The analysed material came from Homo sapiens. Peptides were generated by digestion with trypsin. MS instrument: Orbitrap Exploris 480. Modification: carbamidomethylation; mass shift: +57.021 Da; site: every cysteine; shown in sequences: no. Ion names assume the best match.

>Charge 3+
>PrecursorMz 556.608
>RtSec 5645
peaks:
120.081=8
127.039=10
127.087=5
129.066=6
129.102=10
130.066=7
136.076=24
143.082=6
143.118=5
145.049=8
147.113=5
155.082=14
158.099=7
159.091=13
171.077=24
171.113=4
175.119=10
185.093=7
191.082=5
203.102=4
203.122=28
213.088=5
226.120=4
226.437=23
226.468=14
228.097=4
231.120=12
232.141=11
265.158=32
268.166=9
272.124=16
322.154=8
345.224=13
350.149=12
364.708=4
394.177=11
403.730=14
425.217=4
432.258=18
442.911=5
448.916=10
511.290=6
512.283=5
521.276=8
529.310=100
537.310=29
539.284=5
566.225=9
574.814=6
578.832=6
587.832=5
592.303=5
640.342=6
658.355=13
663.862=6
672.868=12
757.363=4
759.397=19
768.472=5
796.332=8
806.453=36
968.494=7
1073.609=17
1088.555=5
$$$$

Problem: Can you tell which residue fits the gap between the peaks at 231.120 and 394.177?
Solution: Between the peaks lies a gap of 163.057, matching tyrosine (Y), for which the residue mass is 163.063.

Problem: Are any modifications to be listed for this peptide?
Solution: Negative.

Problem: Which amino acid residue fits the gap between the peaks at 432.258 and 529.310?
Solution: The step is 97.052; proline (P) has residue mass 97.053 and matches it.

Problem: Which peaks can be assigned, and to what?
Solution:
136.076 → immonium Y
143.118 → IG-CO internal
159.091 → immonium W
171.113 → IG internal
175.119 → y1
185.093 → PS internal
203.122 → a2
231.120 → b2
232.141 → y2
265.158 → y5++
322.154 → YW-CO internal
345.224 → y3
350.149 → YW internal
394.177 → b3
432.258 → y4
511.290 → y5-H2O
512.283 → y5-NH3
529.310 → y5
566.225 → YWTD internal
640.342 → y6-H2O
658.355 → y6
759.397 → y7
796.332 → b6
1088.555 → y10

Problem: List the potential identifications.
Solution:
1) MVYWTDITEPSIGR [almost certain, 99%]

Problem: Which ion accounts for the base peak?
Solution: That's y5 at m/z 529.310, in other words the last 5 residues (PSIGR), charge 1+.

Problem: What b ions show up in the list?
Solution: b2, b3 and b6.

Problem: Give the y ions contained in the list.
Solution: y1, y2, y3, y4, y5, y6, y7 and y10.